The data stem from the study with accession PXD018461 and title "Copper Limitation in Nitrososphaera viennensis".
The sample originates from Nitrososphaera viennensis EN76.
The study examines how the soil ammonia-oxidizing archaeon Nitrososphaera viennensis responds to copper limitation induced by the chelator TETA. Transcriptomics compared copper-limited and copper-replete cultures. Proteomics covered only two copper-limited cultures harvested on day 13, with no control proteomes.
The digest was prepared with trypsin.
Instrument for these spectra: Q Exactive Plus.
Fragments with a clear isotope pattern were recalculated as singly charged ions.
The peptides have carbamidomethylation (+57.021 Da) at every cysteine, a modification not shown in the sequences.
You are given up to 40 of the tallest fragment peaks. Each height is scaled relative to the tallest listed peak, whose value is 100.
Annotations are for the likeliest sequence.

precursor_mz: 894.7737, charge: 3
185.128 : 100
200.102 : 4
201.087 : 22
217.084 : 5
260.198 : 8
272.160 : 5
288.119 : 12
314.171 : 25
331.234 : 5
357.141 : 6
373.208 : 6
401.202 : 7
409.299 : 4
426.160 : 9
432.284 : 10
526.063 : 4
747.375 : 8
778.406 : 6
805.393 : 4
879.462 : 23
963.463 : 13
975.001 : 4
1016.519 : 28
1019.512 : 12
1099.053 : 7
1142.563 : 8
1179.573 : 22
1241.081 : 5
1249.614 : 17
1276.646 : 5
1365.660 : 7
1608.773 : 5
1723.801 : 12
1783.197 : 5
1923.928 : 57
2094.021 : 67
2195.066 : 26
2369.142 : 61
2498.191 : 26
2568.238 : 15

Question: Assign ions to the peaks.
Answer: b2 = 185.128, y18 = 2094.021, y21 = 2369.142, y16 = 1923.928, y9 = 1016.519, y19 = 2195.066, y22 = 2498.191, b3 = 314.171, y8 = 879.462, y10 = 1179.573, internal AE = 201.087, y22++ = 1249.614, y14 = 1723.801, internal AES = 288.119, y4 = 432.284, y12++ = 747.375, y2 = 260.198, b4 = 401.202, y11 = 1365.660, a4 = 373.208, y7 = 778.406, y13 = 1608.773, y3 = 331.234, y22-NH3++ = 1241.081, internal TGI = 272.160

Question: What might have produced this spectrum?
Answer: IAESSTGITVDDKWYHTSCVTALK (prob. 0.99)

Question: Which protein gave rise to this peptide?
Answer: LIM zinc-binding domain-containing protein (NVIE_019220, A0A060HLT6), residues 13 to 36.

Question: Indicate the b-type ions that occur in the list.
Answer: b2, b3 and b4.

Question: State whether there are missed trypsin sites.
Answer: 1 (after K13).